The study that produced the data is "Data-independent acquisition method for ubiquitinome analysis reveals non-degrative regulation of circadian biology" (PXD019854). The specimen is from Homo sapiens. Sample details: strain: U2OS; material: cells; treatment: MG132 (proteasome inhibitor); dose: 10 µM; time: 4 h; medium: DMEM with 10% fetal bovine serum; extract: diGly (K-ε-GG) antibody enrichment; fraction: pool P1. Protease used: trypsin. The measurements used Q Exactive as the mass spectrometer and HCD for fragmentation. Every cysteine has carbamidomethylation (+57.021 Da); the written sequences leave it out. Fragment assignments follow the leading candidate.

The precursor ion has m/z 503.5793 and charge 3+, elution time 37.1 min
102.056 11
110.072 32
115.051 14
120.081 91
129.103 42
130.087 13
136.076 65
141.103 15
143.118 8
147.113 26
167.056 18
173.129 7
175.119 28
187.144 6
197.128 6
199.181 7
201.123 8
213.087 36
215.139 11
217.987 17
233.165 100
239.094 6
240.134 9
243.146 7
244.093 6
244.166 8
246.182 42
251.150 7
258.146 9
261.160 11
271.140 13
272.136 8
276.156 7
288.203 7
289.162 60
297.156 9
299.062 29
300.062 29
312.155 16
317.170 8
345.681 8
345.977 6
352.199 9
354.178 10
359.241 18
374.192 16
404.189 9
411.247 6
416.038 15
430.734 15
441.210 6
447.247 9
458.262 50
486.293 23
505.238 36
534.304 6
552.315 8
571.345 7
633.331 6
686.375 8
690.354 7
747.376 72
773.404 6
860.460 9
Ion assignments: 147.113 -> y1 +K | 246.182 -> y2 +V | 458.262 -> y4 +PD | 571.345 -> y5 +I | 686.375 -> y6 +D | 773.404 -> y7 +S | 129.103 -> y1-H2O | 130.087 -> y1-NH3 | 354.178 -> b2-H2O | 441.210 -> b3-H2O | 102.056 -> a1 | 312.155 -> int. PDV | 136.076 -> Imm-Y
Top hit: EK[GG]SNYSDIPDVK, 99%
Modified residues: a diglycine remnant of ubiquitin on K2
Share of listed intensity explained: 25%
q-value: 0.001
Organism: Homo sapiens
Observed mass: 1507.716 Da
Residues the ladder does not order: E1-Y5, P9-D10